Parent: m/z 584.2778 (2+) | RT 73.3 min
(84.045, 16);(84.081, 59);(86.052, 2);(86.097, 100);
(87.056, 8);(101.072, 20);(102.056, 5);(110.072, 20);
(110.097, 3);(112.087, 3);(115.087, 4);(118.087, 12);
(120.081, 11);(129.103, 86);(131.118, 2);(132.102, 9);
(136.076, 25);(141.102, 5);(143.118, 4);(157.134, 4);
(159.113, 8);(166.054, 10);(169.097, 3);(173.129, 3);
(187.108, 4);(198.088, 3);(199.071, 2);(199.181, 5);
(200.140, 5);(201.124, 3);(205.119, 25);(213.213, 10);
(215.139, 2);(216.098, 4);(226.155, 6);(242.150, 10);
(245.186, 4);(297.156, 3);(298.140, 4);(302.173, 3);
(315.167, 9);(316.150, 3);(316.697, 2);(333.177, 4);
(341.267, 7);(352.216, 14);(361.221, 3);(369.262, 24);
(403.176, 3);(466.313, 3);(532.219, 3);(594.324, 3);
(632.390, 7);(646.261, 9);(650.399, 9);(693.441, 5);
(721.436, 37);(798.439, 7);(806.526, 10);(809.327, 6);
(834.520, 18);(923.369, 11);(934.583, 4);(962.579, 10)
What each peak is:
132.10: y1
245.19: y2
403.18: b3
532.22: b4
646.26: b5
809.33: b6
923.37: b7
84.05: Imm-E-H2O
86.10: Imm-L/I
87.06: Imm-N
102.06: Imm-E
112.09: Imm-R-NH3
136.08: Imm-Y
Sequence: RMDENYNLL
Certainty: 0.98
Mods: none | Formula: C49H78N14O17S | Monoisotopic mass: 1166.5390 Da | Share of listed intensity explained: 28% | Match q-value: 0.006 | Source protein: Coiled-coil domain-containing protein 3 (CCDC3, Q9BQI4) | Location: 125-133 | Organism: Homo sapiens
Likely interfering peptide: RVLPPSALQSV, 2+, precursor 583.85. Ions: y1 118.09, y2 205.12, y3 333.18, b3 369.26, b4 466.31, b6 650.40, b7 721.44, y8 798.44, b8 834.52, b9 962.58

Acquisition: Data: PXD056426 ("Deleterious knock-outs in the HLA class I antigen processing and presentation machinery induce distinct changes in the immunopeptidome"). Species: Homo sapiens. Sample conditions: strain: HAP1; material: cultured cells; extract: HLA class I immunopeptides (W6/32 immunoprecipitation). No enzymatic digestion preceded the measurement of these peptides. The peptide ions were fragmented by HCD; the mass spectrometer was Q Exactive HF.